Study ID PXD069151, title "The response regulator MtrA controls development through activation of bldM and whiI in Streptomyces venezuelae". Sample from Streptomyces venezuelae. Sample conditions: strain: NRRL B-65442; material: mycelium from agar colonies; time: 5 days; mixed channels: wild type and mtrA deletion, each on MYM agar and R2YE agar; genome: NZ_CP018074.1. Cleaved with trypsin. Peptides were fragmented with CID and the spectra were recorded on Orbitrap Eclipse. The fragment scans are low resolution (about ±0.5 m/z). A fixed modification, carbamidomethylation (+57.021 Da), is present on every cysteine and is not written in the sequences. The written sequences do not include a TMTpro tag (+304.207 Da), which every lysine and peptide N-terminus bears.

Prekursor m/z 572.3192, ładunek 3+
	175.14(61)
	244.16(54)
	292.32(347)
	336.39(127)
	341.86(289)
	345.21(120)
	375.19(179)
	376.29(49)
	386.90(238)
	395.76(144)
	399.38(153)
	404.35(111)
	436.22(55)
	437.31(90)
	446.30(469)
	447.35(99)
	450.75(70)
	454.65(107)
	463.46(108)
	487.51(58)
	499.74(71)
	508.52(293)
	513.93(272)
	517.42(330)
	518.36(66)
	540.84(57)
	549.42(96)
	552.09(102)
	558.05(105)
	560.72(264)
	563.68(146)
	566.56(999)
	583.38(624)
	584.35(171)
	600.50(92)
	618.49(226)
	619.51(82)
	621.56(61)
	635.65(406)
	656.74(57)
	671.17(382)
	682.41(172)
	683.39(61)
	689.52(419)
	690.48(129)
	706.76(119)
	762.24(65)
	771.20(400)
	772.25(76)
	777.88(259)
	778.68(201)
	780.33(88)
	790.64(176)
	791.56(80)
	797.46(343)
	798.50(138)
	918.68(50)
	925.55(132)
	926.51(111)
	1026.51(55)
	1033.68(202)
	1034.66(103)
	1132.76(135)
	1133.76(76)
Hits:
1. VLTATQDVHAAER - 0.99
Formula: C67[13C]7H124N20[15N]2O24; Intensity explained: 77%; Backbone bonds with an ion: 11 of 12; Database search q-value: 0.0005; Measured neutral mass: 1713.936 Da; Residues whose order the peaks leave open: L2-T3
Ion assignments: 175.14 is y1; 292.32 is y5^2; 341.86 is y6^2; 375.19 is y3; 399.38 is y7^2; 404.35 is b1; 446.30 is y4; 447.35 is y4 iso1; 450.75 is b6-18^2; 463.46 is y8^2; 508.52 is b7-18^2; 513.93 is y9^2; 517.42 is b2 or b7^2; 549.42 is y10^2; 558.05 is b8-18^2; 566.56 is p-18^3; 583.38 is y5; 584.35 is y5 iso1; 600.50 is b3-18; 618.49 is b3; 619.51 is b3 iso1; 635.65 is b9^2; 656.74 is y12^2; 671.17 is b10^2; 682.41 is y6; 683.39 is y6 iso1; 689.52 is b4; 690.48 is b4 iso1; 706.76 is b11^2; 771.20 is b12^2; 790.64 is b5; 791.56 is b5 iso1; 797.46 is y7; 798.50 is y7 iso1; 918.68 is b6; 925.55 is y8; 1026.51 is y9; 1033.68 is b7; 1034.66 is b7 iso1; 1132.76 is b8; 1133.76 is b8 iso1